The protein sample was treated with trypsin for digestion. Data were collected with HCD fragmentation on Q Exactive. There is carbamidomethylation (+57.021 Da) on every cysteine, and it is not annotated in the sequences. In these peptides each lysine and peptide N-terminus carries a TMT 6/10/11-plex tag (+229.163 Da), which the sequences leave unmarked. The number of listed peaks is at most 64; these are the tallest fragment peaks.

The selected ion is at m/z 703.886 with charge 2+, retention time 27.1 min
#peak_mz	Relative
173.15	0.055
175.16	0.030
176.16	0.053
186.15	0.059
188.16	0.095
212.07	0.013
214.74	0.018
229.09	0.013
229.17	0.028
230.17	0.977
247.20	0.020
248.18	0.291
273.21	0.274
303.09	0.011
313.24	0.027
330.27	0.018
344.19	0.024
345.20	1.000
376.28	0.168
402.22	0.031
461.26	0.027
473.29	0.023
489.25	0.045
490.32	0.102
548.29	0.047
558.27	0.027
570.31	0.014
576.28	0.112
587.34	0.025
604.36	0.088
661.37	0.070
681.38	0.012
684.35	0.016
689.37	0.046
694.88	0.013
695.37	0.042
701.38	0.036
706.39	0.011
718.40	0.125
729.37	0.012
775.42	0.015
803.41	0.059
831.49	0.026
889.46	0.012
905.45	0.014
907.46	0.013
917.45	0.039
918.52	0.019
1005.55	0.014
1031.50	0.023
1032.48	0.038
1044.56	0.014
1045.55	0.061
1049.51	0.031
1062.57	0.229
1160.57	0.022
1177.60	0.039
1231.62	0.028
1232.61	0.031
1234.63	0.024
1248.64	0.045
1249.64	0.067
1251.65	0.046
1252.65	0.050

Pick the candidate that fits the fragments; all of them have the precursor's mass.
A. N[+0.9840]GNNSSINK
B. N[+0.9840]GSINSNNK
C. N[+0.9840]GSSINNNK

C (N[+0.9840]GSSINNNK). How many b and y ions match? 8 for A, 12 for B and 16 for C.

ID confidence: 99%
Peak annotations: 229.09 -> NN internal; 230.17 -> intact tag; 345.20 -> b1; 376.28 -> y1; 402.22 -> b2; 461.26 -> a3; 473.29 -> y2-NH3; 489.25 -> b3; 490.32 -> y2; 548.29 -> a4; 558.27 -> b4-H2O; 576.28 -> b4; 587.34 -> y3-NH3; 604.36 -> y3; 661.37 -> a5; 689.37 -> b5; 694.88 -> prec-H2O(2+); 695.37 -> prec-NH3(2+); 701.38 -> y4-NH3; 718.40 -> y4; 775.42 -> a6; 803.41 -> b6; 831.49 -> y5; 889.46 -> a7; 917.45 -> b7; 918.52 -> y6; 1005.55 -> y7; 1031.50 -> b8; 1044.56 -> y8-H2O; 1045.55 -> y8-NH3; 1062.57 -> y8